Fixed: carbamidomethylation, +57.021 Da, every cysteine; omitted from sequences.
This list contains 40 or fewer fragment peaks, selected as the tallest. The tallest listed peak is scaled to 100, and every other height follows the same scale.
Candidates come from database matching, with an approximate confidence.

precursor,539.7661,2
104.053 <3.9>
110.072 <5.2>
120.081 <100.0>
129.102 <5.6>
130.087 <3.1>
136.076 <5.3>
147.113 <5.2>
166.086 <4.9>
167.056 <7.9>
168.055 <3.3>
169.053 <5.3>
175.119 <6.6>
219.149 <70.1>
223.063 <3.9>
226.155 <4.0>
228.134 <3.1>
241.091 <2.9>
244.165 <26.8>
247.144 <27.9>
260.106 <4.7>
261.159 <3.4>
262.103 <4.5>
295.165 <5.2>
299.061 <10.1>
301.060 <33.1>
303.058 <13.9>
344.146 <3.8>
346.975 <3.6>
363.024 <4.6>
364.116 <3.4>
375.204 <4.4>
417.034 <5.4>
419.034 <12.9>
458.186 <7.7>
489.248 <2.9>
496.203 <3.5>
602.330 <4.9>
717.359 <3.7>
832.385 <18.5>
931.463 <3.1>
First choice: FVDDLNMPK
Est. probability: 99%
Competing matches: none
Formula: C48H75N11O15S | Theoretical neutral mass: 1077.5165 Da | Error: +1.1 ppm | Bonds covered: 8 of 8 | Neutral mass: 1077.518 Da | Termini: one end was not made by the enzyme | Stretches of unproven order: none
Peak identities: 104.053 imm M, 120.081 imm F, 129.102 y1-18, 130.087 y1-17, 147.113 y1, 219.149 a2, 226.155 y2-18, 228.134 int(LN), 244.165 y2, 247.144 b2, 344.146 int(DDL), 375.204 y3, 458.186 int(DDLN), 489.248 y4, 602.330 y5, 717.359 y6, 832.385 y7, 931.463 y8

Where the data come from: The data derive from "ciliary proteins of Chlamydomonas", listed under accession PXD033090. The specimen is from Chlamydomonas reinhardtii. Sample conditions: strain: 21gr (CC-1690, mt+); genotype: wild type; material: cilia. Proteolysis was carried out with trypsin. Instrument: Q Exactive HF; fragmentation: HCD.